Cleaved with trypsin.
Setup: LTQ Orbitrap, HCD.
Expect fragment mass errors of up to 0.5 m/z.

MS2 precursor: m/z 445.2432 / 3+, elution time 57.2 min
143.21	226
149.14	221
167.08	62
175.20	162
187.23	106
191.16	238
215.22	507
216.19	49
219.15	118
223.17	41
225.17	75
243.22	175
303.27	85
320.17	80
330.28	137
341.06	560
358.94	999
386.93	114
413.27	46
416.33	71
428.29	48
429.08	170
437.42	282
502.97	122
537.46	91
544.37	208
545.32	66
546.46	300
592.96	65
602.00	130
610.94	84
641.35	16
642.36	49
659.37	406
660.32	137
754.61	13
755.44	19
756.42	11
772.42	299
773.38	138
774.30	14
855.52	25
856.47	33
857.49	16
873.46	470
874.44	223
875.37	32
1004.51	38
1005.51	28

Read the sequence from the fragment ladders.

Charge 3+ and m/z 445.2432 put the neutral mass of the precursor at 1332.708 Da.

From a start of water plus a proton (19.018), the y ions read from the C-terminal end:
y1 175.20: +156.18 = R
y2 303.27: +128.07 = K/Q
y3 416.33: +113.06 = L/I
y4 544.37: +128.04 = K/Q
y5 659.37: +115.00 = D
y6 772.42: +113.05 = L/I
y7 873.46: +101.04 = T
y8 1004.51: +131.05 = M
Whole peptide (MH+) minus the last y ion: 329.21 = a gap, not read here

Combined: <gap 329.21>MTLD(K/Q)L(K/Q)R. These steps give only the mass of each gap. L stands for leucine or isoleucine, which have the same mass.

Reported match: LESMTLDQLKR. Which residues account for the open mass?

329.21 Da is LES, whose residues add up to 329.159.
Its calculated mass is 1332.707 Da, and the precursor gives 1332.708.

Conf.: 0.99
Peak labels: 215.22 a2, 873.46 y7, 659.37 y5, 546.46 y9++, 772.42 y6, 437.42 y7++, 874.44 y7 iso1, 544.37 y4, 243.22 b2, 175.20 y1, 773.38 y6 iso1, 330.28 y5++ or b3, 660.32 y5 iso1, 602.00 y10-H2O++, 502.97 y8++, 386.93 y6++ or b7-H2O++, 537.46 y9-H2O++, 303.27 y2, 610.94 y10++, 225.17 b2-H2O, 416.33 y3, 545.32 y4 iso1, 642.36 y5-NH3, 428.29 y7-H2O++, 1004.51 y8, 856.47 y7-NH3, 1005.51 y8 iso1, 855.52 y7-H2O, 857.49 y7-NH3 iso1